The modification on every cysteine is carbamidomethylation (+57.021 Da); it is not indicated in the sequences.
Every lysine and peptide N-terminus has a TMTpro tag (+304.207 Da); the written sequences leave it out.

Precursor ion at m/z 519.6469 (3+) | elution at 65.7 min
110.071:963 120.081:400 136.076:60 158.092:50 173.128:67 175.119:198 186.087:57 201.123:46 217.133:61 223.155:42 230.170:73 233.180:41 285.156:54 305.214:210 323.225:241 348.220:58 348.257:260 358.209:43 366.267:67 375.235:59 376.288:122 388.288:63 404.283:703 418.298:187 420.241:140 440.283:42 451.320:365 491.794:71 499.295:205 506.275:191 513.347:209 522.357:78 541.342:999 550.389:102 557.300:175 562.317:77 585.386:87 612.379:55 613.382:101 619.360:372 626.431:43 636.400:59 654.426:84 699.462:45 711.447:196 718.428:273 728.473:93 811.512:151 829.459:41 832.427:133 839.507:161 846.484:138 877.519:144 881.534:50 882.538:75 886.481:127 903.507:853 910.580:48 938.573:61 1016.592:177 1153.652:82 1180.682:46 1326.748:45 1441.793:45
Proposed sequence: VHIGQVIMSIR 0.50; or VHLGQVIMSIR 0.50
Mass alone cannot separate the I and L versions.
Neutral mass: 1555.919 Da
Marked peaks for the leading candidate:
110.071 963 immonium H
120.081 400 ?
136.076 60 ?
158.092 50 y1-NH3
173.128 67 SI-CO internal
175.119 198 y1
186.087 57 GQ internal
201.123 46 SI internal
217.133 61 ?
223.155 42 ?
230.170 73 ?
233.180 41 ?
285.156 54 GQV internal
305.214 210 cleaved tag
323.225 241 ?
348.220 58 ?
348.257 260 ?
358.209 43 y3-NH3
366.267 67 ?
375.235 59 y3
376.288 122 a1
388.288 63 ?
404.283 703 b1
418.298 187 ?
420.241 140 ?
440.283 42 ?
451.320 365 ?
491.794 71 ?
499.295 205 ?
506.275 191 y4
513.347 209 a2
522.357 78 ?
541.342 999 b2
550.389 102 ?
557.300 175 ?
562.317 77 ?
585.386 87 ?
612.379 55 ?
613.382 101 ?
619.360 372 y5
626.431 43 a3
636.400 59 ?
654.426 84 b3
699.462 45 ?
711.447 196 b4
718.428 273 y6
728.473 93 ?
811.512 151 a5
829.459 41 y7-NH3
832.427 133 ?
839.507 161 b5
846.484 138 y7
877.519 144 ?
881.534 50 ?
882.538 75 ?
886.481 127 y8-NH3
903.507 853 y8
910.580 48 a6
938.573 61 b6
1016.592 177 y9
1153.652 82 y10
1180.682 46 ?
1326.748 45 ?
1441.793 45 ?

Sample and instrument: Sample species: Rattus norvegicus. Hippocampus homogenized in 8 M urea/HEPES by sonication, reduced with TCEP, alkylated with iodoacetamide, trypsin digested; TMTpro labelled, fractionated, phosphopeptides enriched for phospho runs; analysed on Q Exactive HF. The peptides result from digestion with trypsin. Instrument | Q Exactive HF.